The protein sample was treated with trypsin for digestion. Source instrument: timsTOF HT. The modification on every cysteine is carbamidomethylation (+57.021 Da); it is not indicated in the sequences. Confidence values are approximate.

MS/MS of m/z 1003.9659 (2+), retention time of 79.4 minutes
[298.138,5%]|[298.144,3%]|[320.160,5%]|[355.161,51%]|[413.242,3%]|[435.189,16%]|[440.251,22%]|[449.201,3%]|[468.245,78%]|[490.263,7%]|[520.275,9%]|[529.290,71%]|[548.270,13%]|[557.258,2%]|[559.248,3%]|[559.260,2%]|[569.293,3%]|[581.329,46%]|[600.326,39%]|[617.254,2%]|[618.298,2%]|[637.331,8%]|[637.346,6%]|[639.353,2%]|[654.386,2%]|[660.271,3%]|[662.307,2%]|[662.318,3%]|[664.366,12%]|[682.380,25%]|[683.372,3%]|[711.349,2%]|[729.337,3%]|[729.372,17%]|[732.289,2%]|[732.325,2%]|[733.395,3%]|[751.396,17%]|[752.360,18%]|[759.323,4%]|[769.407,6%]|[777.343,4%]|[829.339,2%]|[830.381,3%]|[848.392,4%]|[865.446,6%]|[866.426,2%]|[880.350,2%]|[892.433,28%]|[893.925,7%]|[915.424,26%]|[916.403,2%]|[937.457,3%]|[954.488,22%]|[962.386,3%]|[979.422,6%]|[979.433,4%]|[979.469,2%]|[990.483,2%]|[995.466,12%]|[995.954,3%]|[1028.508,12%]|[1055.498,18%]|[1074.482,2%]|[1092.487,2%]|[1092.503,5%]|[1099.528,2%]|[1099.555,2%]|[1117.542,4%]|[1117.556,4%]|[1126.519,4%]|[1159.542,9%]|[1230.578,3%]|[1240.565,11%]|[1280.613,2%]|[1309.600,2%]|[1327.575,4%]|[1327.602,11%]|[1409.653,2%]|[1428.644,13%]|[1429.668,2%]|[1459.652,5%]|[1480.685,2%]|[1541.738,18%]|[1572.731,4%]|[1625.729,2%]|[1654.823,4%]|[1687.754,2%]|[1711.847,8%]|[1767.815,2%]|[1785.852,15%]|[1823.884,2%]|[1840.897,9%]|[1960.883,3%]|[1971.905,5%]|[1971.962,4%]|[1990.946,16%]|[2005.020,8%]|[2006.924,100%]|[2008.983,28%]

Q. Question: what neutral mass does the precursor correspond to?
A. It comes to 2005.917 Da, via (m/z − 1.00728) × 2.

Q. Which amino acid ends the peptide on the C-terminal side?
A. Lysine, written K.

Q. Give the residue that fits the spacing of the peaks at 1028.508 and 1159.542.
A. That is a gap of 131.034, so it matches methionine (M) (residue mass 131.040).

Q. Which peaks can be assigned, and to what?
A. 490.26 is y4, 637.33 is y5, 752.36 is y6, 915.42 is y7, 1028.51 is y8, 1159.54 is y9, 1230.58 is y10, 1459.65 is y12, 1572.73 is y13, 1687.75 is y14, 893.93 is y15++, 320.16 is b3, 435.19 is b4, 548.27 is b5, 662.32 is b6, 777.34 is b7, 848.39 is b8, 979.42 is b9, 1092.50 is b10, 1327.60 is y11-H2O, 759.32 is b7-H2O, 830.38 is b8-H2O, 962.39 is b9-NH3, 1074.48 is b10-H2O, 520.28 is a5, 2006.92 is precursor

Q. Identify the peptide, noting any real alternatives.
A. GYVDINDAMLYDFQQSK
Estimated confidence: 99%
Lower-ranked matches: nothing close

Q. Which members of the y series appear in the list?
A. y4, y5, y6, y7, y8, y9, y10, y12, y13, y14 and y15.